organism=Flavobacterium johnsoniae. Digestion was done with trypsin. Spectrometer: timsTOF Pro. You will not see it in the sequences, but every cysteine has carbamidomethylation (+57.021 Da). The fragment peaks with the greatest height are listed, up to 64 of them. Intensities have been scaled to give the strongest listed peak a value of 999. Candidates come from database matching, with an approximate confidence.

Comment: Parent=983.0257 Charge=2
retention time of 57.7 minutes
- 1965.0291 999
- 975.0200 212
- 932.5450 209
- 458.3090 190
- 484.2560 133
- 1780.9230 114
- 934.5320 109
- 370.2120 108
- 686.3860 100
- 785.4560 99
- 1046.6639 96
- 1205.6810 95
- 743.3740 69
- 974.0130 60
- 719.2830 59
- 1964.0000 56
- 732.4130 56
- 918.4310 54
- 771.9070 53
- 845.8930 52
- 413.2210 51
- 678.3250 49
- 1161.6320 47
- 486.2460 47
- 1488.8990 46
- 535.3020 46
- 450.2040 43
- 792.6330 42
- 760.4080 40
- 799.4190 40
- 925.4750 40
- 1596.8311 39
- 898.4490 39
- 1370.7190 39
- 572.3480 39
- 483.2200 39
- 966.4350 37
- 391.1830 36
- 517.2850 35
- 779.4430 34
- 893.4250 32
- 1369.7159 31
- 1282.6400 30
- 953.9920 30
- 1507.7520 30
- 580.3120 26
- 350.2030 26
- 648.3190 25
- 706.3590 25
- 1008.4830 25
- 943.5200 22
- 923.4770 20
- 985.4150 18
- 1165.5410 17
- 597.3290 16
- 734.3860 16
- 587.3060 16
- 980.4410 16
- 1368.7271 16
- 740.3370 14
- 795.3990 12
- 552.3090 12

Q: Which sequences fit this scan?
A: {"AIGQNLYCIFVNNGLLR": "very strong"}

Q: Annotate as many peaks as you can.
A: 458.31: y4; 572.35: y5; 686.39: y6; 785.46: y7; 932.55: y8; 1368.73: y11; 1780.92: y15; 370.21: b4; 484.26: b5; 597.33: b6; 760.41: b7; 1507.75: b13; 580.31: b6-17; 743.37: b7-17; 732.41: a7; 974.01: prec-18^2+

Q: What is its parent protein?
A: GMP synthase [glutamine-hydrolyzing] (guaA, A5FHB4), residues 236 to 252.

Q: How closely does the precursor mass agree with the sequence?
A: From the calculated m/z, 983.0224, an error of +3.4 ppm follows.

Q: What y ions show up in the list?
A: y4, y5, y6, y7, y8, y11 and y15.